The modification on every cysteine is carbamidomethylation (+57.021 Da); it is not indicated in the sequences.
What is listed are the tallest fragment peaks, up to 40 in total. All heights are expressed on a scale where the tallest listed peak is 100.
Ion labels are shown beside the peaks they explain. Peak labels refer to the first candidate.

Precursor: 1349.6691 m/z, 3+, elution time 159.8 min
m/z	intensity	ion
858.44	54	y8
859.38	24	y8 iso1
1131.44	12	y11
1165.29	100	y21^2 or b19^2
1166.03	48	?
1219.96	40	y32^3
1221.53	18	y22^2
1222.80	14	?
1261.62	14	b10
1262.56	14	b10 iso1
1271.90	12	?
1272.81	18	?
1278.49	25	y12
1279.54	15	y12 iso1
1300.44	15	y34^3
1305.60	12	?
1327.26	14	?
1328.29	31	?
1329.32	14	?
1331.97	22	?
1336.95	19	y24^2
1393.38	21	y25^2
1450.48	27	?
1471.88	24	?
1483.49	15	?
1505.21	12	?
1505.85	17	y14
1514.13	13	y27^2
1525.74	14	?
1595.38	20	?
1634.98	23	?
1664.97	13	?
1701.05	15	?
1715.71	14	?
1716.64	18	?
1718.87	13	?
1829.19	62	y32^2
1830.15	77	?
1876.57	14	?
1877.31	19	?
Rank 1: FNQPEYLQQIIETIPIYTHVLQVFASDPDDGNNAR via the M+1 peak
Estimated probability: 35%
Runners-up: FNQPEYLQQ[Deamidated]IIETIPIYTHVLQVFASDPDDGNNAR, 20%; FN[Deamidated]QPEYLQQIIETIPIYTHVLQVFASDPDDGNNAR, 10%; FNQPEYLQ[Deamidated]QIIETIPIYTHVLQVFASDPDDGNNAR, 10%

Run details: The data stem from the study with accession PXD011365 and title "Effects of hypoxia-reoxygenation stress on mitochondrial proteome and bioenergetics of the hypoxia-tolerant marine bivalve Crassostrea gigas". Sample organism: Magallana gigas. The proteins underwent trypsin digestion. Fragmentation mode: CID. Fragments were measured at unit resolution, so match them within 0.5 m/z.